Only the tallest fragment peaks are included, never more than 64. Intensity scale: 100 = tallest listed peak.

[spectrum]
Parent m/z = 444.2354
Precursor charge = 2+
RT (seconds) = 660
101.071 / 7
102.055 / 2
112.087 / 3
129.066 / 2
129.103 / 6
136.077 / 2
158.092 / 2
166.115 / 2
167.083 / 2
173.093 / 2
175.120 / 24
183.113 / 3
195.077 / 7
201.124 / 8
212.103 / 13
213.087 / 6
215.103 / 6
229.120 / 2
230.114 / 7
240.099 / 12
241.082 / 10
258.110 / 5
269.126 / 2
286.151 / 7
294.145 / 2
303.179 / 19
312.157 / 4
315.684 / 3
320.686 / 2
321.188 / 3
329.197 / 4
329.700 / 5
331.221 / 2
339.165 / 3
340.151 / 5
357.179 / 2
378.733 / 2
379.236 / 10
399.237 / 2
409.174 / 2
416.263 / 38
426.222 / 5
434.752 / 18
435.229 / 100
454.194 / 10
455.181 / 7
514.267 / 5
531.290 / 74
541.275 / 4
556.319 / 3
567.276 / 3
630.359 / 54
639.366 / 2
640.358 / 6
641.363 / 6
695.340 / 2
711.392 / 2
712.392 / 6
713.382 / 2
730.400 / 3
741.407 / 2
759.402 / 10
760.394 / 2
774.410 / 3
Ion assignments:
a1 101.071
immonium E 102.055
immonium R-NH3 112.087
y1-NH3 158.092
y1 175.120
internal-EV-CO 201.124
internal-VD 215.103
internal-EV 229.120
a2 230.114
b2-H2O 240.099
b2-NH3 241.082
b2 258.110
y2-NH3 286.151
y2 303.179
y5(2+) 315.684
b3-H2O 339.165
b3-NH3 340.151
b3 357.179
y3-NH3 399.237
y3 416.263
p-H2O(2+) 435.229
b4-H2O 454.194
b4-NH3 455.181
y4-NH3 514.267
y4 531.290
b5-H2O 567.276
y5 630.359
b6-H2O 695.340
y6 759.402
Call: QEVDIQR
Certainty: 0.99
Runners-up: nothing close
Elemental formula: C36H62N12O14; Monoisotopic mass: 886.4508 Da; Error: +6.1 ppm; Cleavages seen: 6 of 6; From protein: Iron-sulfur cluster-binding protein (DVU_3033, Q726S3); Protein's organism: Nitratidesulfovibrio vulgaris; Neutral mass: 886.456 Da; Order taken from the database: none

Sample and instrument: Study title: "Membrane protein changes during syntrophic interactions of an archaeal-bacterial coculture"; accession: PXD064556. Species in the dataset: Nitratidesulfovibrio vulgaris str. Hildenborough and Methanococcus maripaludis S2. Experimental condition: material: whole cells; medium: CCMA medium, anaerobic, 37 °C; time: stationary phase. Digestion of the proteins employed trypsin. Note that the data were acquired on Orbitrap Exploris 480 with HCD fragmentation.